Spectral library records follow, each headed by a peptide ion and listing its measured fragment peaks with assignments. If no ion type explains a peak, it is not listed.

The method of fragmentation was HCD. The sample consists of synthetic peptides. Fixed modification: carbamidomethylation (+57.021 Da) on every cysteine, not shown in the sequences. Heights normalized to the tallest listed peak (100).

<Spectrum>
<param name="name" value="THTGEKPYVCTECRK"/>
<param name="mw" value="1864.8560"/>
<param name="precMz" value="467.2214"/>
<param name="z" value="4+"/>
<MZ>129.102 133.043 136.076 147.113 159.077 233.128 239.114 261.123 318.659 340.162 404.855 441.960 442.211 462.719 462.970 476.721 507.254 508.213 509.573 526.226 543.258 558.254 588.944 589.275 592.286 606.779 654.321 693.334 853.366</MZ>
<intensity>68 8 8 13 12 9 50 7 7 8 58 32 35 99 100 11 7 10 12 21 87 20 7 10 9 86 9 13 7</intensity>
<ion>"y1-H2O" "C(cam) immonium" "Y immonium" "y1" "internal TG" "internal PY-CO" "b2" "internal PY" "b6-H2O 2+" "b3" "y9 3+" "y14 4+" "y14 4+ isotope" "parent-H2O 4+" "parent-NH3 4+" "y7 2+" "b9 2+" "b5-H2O" "y12 3+" "b5" "y13 3+" "y8 2+" "y14 3+" "y14 3+ isotope" "y4" "y9 2+" "b6" "y5" "y6"</ion>
</Spectrum>
Match confidence: very strong, 99%

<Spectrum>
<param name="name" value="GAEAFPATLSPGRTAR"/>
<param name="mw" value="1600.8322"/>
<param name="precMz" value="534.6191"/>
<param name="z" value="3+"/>
<MZ>120.081 129.066 175.119 201.087 215.139 258.109 272.125 329.146 372.710 448.219 476.215 479.776 515.295 528.621 554.815 555.310 563.821 637.355 672.874 727.382 728.390 737.395</MZ>
<intensity>5 7 1 3 3 7 1 8 1 3 5 2 3 3 1 2 100 30 27 1 3 11</intensity>
<ion>"F immonium" "b2" "y1" "internal AE" "internal TL" "b3" "internal AEA" "b4" "y7 2+" "a5" "b5" "y9 2+" "y10 2+" "parent-H2O 3+" "y11-H2O 2+" "y11-NH3 2+" "y11 2+" "y12 2+" "y13 2+" "y7-NH3" "y14-H2O 2+" "y14 2+"</ion>
</Spectrum>
Match confidence: very strong, 99%